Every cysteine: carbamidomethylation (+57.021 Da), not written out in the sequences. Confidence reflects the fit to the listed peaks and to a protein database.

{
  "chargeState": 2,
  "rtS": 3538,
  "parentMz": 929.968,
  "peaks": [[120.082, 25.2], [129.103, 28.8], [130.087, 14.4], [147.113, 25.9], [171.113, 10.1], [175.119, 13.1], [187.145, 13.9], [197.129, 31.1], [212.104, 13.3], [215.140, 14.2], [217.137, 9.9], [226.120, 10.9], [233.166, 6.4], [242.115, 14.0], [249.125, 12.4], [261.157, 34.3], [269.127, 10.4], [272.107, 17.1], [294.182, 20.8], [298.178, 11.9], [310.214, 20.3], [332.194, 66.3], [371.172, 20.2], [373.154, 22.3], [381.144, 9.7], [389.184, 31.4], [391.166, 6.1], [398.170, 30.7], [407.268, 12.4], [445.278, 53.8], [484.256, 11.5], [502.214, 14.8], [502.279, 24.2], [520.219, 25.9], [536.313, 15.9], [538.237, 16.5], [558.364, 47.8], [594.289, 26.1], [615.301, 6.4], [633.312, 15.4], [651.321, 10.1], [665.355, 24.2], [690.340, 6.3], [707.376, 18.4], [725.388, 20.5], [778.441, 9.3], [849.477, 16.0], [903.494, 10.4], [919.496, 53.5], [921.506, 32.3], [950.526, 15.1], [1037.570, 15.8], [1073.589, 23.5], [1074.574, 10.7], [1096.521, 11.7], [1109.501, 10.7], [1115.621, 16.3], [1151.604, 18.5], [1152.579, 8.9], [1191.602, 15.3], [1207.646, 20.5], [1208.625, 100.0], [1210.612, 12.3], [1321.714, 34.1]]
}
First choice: MASTFIGNSTAIQ[Deamidated]ELFK
Match probability: 99%
Molecular formula: C83H131N19O27S
Calculated monoisotopic mass: 1857.9183 Da
Matched intensity: 36%
Bond coverage: 13 of 16
Protein: Tubulin beta-6 chain (TUBB6, Q9BUF5)
Location: 363-379
Organism: Homo sapiens
Measured neutral mass: 1857.921 Da
Labelled peaks:
mz,ion
120.082,imm(F)
129.103,y1-18
130.087,y1-17
147.113,y1
272.107,b3-18
294.182,y2
373.154,b4-18
391.166,b4
407.268,y3
536.313,y4
538.237,b5
633.312,b6-18
651.321,b6
665.355,y5
690.340,b7-18
778.441,y6
849.477,y7
950.526,y8
1037.570,y9
1151.604,y10
1191.602,y11-17
1208.625,y11
1321.714,y12

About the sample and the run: The biological source of the sample is Homo sapiens. Proteins were subjected to digestion with trypsin. These are HCD spectra.